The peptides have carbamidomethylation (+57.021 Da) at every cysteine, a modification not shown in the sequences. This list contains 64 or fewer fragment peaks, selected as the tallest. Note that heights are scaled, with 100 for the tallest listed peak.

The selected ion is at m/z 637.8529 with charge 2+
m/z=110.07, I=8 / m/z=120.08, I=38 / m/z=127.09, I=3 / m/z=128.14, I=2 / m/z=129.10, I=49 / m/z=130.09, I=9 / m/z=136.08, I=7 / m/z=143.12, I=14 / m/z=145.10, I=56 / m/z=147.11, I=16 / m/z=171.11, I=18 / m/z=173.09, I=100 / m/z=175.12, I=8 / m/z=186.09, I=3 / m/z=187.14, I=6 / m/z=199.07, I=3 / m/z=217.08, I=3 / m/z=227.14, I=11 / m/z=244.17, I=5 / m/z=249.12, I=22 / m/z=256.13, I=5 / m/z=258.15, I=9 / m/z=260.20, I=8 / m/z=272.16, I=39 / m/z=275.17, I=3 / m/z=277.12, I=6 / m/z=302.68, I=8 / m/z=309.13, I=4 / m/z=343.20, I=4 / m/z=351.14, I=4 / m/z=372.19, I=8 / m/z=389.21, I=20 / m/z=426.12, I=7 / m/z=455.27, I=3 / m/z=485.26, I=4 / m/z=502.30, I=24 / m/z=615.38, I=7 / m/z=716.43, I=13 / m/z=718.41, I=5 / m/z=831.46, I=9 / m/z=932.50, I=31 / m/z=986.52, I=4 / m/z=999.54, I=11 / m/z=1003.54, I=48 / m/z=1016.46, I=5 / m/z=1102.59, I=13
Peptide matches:
- TAVATDTILNQK, probability 0.99
Modifications: none
Elemental formula: C54H95N15O20
Precursor error: +2.7 ppm
Backbone bonds with an ion: 10 of 11
From protein: ATP synthase subunit alpha, chloroplastic (atpA, A0A1S5QLE9)
Position in protein: 177-188
Organism: Brachypodium distachyon
Measured neutral mass: 1273.691 Da
Peaks accounted for:
m/z=110.07, I=8 "unassigned" / m/z=120.08, I=38 "unassigned" / m/z=127.09, I=3 "unassigned" / m/z=128.14, I=2 "unassigned" / m/z=129.10, I=49 "y1-H2O" / m/z=130.09, I=9 "y1-NH3" / m/z=136.08, I=7 "unassigned" / m/z=143.12, I=14 "internal-AV-CO" / m/z=145.10, I=56 "a2" / m/z=147.11, I=16 "y1" / m/z=171.11, I=18 "internal-AV" / m/z=173.09, I=100 "b2" / m/z=175.12, I=8 "unassigned" / m/z=186.09, I=3 "unassigned" / m/z=187.14, I=6 "unassigned" / m/z=199.07, I=3 "internal-TD-H2O" / m/z=217.08, I=3 "internal-TD" / m/z=227.14, I=11 "unassigned" / m/z=244.17, I=5 "a3" / m/z=249.12, I=22 "unassigned" / m/z=256.13, I=5 "unassigned" / m/z=258.15, I=9 "y2-NH3" / m/z=260.20, I=8 "unassigned" / m/z=272.16, I=39 "b3" / m/z=275.17, I=3 "y2" / m/z=277.12, I=6 "unassigned" / m/z=302.68, I=8 "unassigned" / m/z=309.13, I=4 "unassigned" / m/z=343.20, I=4 "b4" / m/z=351.14, I=4 "unassigned" / m/z=372.19, I=8 "y3-NH3" / m/z=389.21, I=20 "y3" / m/z=426.12, I=7 "unassigned" / m/z=455.27, I=3 "unassigned" / m/z=485.26, I=4 "y4-NH3" / m/z=502.30, I=24 "y4" / m/z=615.38, I=7 "y5" / m/z=716.43, I=13 "y6" / m/z=718.41, I=5 "unassigned" / m/z=831.46, I=9 "y7" / m/z=932.50, I=31 "y8" / m/z=986.52, I=4 "y9-NH3" / m/z=999.54, I=11 "unassigned" / m/z=1003.54, I=48 "y9" / m/z=1016.46, I=5 "unassigned" / m/z=1102.59, I=13 "y10"

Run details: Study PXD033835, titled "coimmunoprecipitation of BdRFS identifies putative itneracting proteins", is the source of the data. The sample under study is from Brachypodium distachyon. Sample details: material: leaf; health: healthy; extract: co-immunoprecipitation eluate, in-gel trypsin digest. The proteins had been digested by trypsin. The measurements were made on Q Exactive HF. Peaks come from MaxQuant's processed lists, in which most multiply charged fragments are given as 1+.